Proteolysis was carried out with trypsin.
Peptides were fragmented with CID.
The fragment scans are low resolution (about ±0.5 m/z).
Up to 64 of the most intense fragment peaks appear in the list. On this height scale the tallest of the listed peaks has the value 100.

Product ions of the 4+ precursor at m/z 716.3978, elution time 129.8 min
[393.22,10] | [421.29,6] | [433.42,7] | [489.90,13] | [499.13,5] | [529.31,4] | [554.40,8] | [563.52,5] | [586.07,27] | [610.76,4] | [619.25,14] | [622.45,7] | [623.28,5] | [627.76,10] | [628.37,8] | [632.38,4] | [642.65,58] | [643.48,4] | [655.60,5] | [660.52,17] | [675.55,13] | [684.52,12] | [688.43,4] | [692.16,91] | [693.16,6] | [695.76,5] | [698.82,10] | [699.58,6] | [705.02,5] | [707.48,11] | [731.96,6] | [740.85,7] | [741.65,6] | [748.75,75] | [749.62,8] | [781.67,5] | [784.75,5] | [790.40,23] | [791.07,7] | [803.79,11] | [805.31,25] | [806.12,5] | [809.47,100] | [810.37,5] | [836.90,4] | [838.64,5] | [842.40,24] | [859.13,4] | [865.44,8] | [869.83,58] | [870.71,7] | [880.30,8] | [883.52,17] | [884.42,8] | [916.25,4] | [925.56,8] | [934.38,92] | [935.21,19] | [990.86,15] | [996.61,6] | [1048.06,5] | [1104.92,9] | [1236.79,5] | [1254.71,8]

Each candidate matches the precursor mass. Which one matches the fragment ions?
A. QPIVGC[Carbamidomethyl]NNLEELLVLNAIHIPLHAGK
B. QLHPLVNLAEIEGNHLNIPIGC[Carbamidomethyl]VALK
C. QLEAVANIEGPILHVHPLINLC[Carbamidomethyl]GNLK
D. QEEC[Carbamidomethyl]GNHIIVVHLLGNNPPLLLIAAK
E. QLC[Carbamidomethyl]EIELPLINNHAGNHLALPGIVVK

A, sequence QPIVGC[Carbamidomethyl]NNLEELLVLNAIHIPLHAGK. Number of matched b and y ions: 24 for A, 2 for B, 3 for C, 10 for D and 3 for E.

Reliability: 99%
Assigned peaks: b4-NH3 = 421.29; y11++ = 586.07; y6 = 622.45; b11++ = 627.76; y12++ = 642.65; b12++ = 684.52; y13++ = 692.16; y19+++ = 698.82; b13++ = 740.85; y14++ = 748.75; b14++ or y21+++ = 790.40; y15++ = 805.31; y22+++ = 809.47; y23+++ = 842.40; b8-H2O = 865.44; y16++ = 869.83; b8 = 883.52; b8 13C = 884.42; y17++ = 934.38; y18++ = 990.86; b9 = 996.61; y20++ = 1104.92; b11 = 1254.71